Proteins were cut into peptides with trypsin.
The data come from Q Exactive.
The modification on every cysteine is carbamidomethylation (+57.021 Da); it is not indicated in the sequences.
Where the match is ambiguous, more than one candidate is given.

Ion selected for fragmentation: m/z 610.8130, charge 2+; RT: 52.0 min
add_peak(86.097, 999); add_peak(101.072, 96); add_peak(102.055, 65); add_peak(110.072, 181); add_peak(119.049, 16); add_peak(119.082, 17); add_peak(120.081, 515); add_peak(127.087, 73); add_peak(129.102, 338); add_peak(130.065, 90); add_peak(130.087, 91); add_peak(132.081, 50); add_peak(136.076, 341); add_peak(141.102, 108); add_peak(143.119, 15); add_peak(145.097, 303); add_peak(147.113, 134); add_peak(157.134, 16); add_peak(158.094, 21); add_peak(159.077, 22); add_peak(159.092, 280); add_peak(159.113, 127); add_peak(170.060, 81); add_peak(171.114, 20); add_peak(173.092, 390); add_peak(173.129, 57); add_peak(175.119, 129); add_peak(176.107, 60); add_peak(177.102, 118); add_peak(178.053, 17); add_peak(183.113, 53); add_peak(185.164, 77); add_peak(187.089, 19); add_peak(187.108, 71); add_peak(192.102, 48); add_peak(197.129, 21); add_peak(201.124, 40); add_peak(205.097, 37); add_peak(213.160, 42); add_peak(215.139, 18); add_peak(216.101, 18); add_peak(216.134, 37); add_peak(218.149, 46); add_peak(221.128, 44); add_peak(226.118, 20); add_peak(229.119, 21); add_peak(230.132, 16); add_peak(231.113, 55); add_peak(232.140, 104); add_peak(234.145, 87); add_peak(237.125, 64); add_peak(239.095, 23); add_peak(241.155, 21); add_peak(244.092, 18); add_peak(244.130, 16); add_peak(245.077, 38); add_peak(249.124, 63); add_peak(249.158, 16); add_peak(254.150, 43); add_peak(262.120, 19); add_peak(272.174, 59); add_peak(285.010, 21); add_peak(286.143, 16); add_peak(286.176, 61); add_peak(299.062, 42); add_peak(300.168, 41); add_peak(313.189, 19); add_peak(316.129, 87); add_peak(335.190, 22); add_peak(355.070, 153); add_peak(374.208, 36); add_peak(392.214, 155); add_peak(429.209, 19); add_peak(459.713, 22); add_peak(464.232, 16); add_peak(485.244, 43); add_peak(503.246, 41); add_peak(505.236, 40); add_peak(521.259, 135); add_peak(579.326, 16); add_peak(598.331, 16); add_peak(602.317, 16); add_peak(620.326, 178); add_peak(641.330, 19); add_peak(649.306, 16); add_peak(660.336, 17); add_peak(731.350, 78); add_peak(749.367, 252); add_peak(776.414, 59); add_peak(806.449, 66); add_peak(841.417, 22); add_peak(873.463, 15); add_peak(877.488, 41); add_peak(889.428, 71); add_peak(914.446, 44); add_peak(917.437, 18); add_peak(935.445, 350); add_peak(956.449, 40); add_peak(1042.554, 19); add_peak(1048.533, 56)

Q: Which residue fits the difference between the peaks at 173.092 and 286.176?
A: A residue mass of 113.084, that of leucine or isoleucine (L/I), matches the observed gap of 113.084.

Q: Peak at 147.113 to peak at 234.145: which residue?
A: They sit 87.032 apart, and that matches serine (S) (residue mass 87.032).

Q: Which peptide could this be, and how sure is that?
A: TAIWEVEGTSK
Conf.: 99%
Runners-up: none in contention

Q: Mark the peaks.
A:
imm. L/I: 86.097
imm. E: 102.055
y1-H2O: 129.102
y1-NH3: 130.087
a2: 145.097
y1: 147.113
internal GT: 159.077
imm. W: 159.092
b2: 173.092
internal EV-CO: 201.124
y2-H2O: 216.134
internal EV: 229.119
y2: 234.145
internal IW-CO: 272.174
b3: 286.176
internal IW: 300.168
internal WE: 316.129
y3: 335.190
y4-H2O: 374.208
y4: 392.214
y8-NH3++: 459.713
y5-H2O: 503.246
y5: 521.259
y6-H2O: 602.317
y6: 620.326
y7-H2O: 731.350
y7: 749.367
y8-H2O: 917.437
y8: 935.445
y9: 1048.533

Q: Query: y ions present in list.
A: y1, y2, y3, y4, y5, y6, y7, y8 and y9.